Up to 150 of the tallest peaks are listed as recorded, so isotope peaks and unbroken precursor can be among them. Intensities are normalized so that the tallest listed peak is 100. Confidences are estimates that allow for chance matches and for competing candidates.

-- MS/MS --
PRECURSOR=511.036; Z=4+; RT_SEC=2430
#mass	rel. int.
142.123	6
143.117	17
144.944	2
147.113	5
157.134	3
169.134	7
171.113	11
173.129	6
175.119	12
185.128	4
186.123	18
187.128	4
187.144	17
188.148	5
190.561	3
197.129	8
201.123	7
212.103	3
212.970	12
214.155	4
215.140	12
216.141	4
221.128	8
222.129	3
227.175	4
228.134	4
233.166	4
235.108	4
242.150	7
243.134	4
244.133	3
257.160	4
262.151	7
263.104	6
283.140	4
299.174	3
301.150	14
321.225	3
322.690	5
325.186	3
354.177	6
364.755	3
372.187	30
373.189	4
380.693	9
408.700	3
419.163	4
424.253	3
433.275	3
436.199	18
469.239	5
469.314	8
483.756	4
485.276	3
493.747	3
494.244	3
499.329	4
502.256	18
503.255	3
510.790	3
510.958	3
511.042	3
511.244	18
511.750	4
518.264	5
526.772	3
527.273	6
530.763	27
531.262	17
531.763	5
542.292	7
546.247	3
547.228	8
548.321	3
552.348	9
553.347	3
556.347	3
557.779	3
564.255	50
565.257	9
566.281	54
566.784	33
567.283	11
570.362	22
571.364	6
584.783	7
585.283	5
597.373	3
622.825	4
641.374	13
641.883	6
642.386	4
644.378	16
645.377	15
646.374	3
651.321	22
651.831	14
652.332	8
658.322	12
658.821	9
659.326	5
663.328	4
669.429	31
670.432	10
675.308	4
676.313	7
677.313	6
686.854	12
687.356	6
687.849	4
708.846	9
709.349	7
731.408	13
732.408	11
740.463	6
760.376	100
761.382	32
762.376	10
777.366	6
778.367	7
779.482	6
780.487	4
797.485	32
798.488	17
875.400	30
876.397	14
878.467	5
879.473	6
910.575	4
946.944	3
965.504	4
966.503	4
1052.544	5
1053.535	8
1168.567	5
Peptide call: AGIKVTVAGLAGKDPVQC(+71.04)SR (0.99)
Modified residues: propionamide on C18 | Formula: C87H153N27O27S | Explained intensity: 64% | Backbone bonds with an ion: 16 of 19 | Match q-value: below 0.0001 | From protein: Parkinson disease protein 7 homolog (PARK7, Q5E946) | Protein's organism: Bos taurus | Order taken from the database: A1-I3, K4-V5
Annotation: internal GI-CO 143.117; internal LA-CO 157.134; internal PV-CO 169.134; internal GI 171.113; internal VT-CO 173.129; y1 175.119; internal LA 185.128; internal GK 186.123; internal GK M+1 187.128; internal PV 197.129; internal VT 201.123; a3 214.155; internal VQ 228.134; b3 242.150; internal AGK 257.160; y2 262.151; internal GLAG 299.174; internal GKD 301.150; internal PVQ 325.186; y9^3+ 354.177; internal AGKD 372.187; internal AGKD M+1 373.189; y6^2+ 380.693; y3 436.199; b5 469.314; y8-NH3^2+ 493.747; y8-NH3^2+ M+1 494.244; y8^2+ 502.256; y9^2+ 530.763; y9^2+ M+1 531.262; y9^2+ M+2 531.763; y4-H2O 546.247; y4-NH3 547.228; b6-H2O 552.348; b6-H2O M+1 553.347; y4 564.255; y4 M+1 565.257; y10^2+ 566.281; y10^2+ M+1 566.784; y10^2+ M+2 567.283; b6 570.362; b6 M+1 571.364; y11^2+ 622.825; b14^2+ 641.374; y5 663.328; b7 669.429; b7 M+1 670.432; y13^2+ 686.854; y13^2+ M+1 687.356; b8 740.463; y6 760.376; y6 M+1 761.382; b9-H2O 779.482; b9-H2O M+1 780.487; b9 797.485; b9 M+1 798.488; y7 875.400; y7 M+1 876.397; b10 910.575
Probably mixed in: LTFDSSFSPNTGKK [z=3] - y1 147.113; b2 215.140; y4 433.275; y7 731.408; y8 878.467; y9 965.504

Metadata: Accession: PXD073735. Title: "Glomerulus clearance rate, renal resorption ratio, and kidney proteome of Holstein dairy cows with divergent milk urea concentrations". Sample from Bos taurus. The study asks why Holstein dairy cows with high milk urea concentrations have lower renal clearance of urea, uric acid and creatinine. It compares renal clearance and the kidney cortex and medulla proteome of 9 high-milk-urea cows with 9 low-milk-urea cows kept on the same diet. Digest: trypsin. Instrument of acquisition: Q Exactive HF.